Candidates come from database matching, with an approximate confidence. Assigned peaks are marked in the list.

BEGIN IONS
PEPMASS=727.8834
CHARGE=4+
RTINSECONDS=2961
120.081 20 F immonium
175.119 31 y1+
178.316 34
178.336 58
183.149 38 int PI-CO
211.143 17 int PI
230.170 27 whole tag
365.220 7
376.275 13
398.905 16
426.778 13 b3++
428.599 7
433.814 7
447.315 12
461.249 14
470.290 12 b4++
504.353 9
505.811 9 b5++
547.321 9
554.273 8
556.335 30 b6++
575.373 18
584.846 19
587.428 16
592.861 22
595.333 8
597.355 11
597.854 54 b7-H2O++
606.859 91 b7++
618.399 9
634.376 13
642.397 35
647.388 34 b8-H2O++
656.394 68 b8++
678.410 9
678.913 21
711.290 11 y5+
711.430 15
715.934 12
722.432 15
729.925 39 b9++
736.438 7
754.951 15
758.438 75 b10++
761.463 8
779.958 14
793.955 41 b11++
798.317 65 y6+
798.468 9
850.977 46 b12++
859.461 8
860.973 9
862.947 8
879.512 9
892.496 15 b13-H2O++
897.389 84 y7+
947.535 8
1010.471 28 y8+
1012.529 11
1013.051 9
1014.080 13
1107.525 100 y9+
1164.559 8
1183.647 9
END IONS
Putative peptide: [TMT6plex]-QK[TMT6plex]HSATTVFGANTPIVSC[Carbamidomethyl]NFDR 0.99
Elemental formula: C121[13C]8H204N34[15N]2O38S | Monoisotopic mass: 2907.5067 Da | Mass error: -0.8 ppm | Explained intensity: 63% | Cleavages seen: 16 of 21 | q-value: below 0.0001 | Residues the ladder does not order: Q1-H3, C18-D21

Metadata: Source species: Homo sapiens. The sample: material: cultured cells. The proteins underwent trypsin digestion. Instrument used: Orbitrap Fusion Lumos. Fragmentation used: HCD.